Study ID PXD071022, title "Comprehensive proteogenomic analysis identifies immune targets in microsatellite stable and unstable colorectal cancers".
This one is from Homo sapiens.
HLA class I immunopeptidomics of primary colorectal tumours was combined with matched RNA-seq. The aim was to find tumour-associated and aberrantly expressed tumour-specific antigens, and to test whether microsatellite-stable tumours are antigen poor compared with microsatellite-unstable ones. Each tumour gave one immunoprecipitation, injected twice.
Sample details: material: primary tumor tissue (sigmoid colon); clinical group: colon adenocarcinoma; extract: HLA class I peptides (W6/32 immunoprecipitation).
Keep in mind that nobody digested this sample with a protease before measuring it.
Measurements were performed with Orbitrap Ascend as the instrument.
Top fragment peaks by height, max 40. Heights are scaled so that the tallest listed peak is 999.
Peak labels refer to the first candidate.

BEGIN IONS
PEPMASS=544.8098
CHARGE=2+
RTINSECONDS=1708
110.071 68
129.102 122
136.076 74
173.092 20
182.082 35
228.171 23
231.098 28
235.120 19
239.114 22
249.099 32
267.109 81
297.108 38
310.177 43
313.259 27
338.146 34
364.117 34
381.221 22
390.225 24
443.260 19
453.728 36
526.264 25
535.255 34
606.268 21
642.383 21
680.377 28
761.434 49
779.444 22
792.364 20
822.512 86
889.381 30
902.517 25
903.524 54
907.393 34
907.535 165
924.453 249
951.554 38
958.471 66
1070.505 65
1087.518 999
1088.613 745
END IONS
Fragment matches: y1 at 182.082 | y2 at 310.177 | y7 at 822.512 | y8 at 951.554 | b2 at 267.109 | b3 at 338.146 | b6 at 680.377 | b7 at 779.444 | b7^2+ at 390.225 | b8 at 907.535 | b2-H2O at 249.099 | b7-H2O at 761.434 | b7-H2O^2+ at 381.221 | a2 at 239.114 | prec at 1088.613 | immonium H at 110.071 | immonium Y at 136.076
Match: HEAITKVKY
Est. probability: 0.99
Mods: none
Formula: C50H81N13O14
Theoretical neutral mass: 1087.6026 Da
Mass error: +2.3 ppm
Matched intensity: 44%
Backbone bonds with an ion: 6 of 8
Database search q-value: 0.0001
Species: Homo sapiens
Precursor neutral mass: 1087.605 Da
Residues whose order the peaks leave open: I4-K6